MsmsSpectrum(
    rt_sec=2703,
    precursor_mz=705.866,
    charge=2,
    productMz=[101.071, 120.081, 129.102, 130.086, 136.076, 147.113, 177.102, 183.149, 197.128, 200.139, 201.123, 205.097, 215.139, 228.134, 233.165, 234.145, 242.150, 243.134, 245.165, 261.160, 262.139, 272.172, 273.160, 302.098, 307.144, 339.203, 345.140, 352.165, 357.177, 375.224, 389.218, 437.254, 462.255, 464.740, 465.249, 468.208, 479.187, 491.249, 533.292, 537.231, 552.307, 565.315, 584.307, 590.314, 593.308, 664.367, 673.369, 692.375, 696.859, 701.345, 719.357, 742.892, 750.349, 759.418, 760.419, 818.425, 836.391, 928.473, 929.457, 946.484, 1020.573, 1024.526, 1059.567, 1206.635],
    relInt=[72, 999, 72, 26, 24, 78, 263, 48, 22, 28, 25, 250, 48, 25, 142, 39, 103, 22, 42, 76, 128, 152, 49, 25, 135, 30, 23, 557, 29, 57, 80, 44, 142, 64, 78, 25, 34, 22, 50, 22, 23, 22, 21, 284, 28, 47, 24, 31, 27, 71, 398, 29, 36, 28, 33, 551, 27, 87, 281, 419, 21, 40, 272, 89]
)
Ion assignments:
* 147.113 = y1
* 262.139 = y2
* 375.224 = y3
* 462.255 = y4
* 533.292 = y5
* 590.314 = y6
* 719.357 = y7
* 818.425 = y8
* 946.484 = y9
* 1059.567 = y10
* 1206.635 = y11
* 205.097 = b2
* 352.165 = b3
* 465.249 = b4
* 593.308 = b5
* 692.375 = b6
* 129.102 = y1-H2O
* 130.086 = y1-NH3
* 701.345 = y7-H2O
* 928.473 = y9-H2O
* 929.457 = y9-NH3
* 464.740 = y9-H2O²⁺
* 177.102 = a2
* 437.254 = a4
* 565.315 = a5
* 696.859 = prec-H2O²⁺
* 200.139 = internal QV-CO
* 201.123 = internal SI
* 228.134 = internal QV
* 233.165 = internal FL-CO
* 242.150 = internal LQ
* 261.160 = internal FL
* 345.140 = internal EGAS
* 357.177 = internal QVE
* 389.218 = internal FLQ
* 101.071 = imm Q
* 120.081 = imm F
Proposed peptide: GFFLQVEGASIDK
Confidence: confident
Also possible: none
Molecular formula: C65H99N15O20
Intensity explained: 85%
Bond coverage: 11 of 12
Order not fixed by the main ion series: G1-F2

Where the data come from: The enzyme used for digestion was trypsin. Instrument: Orbitrap Exploris 480; fragmentation: HCD.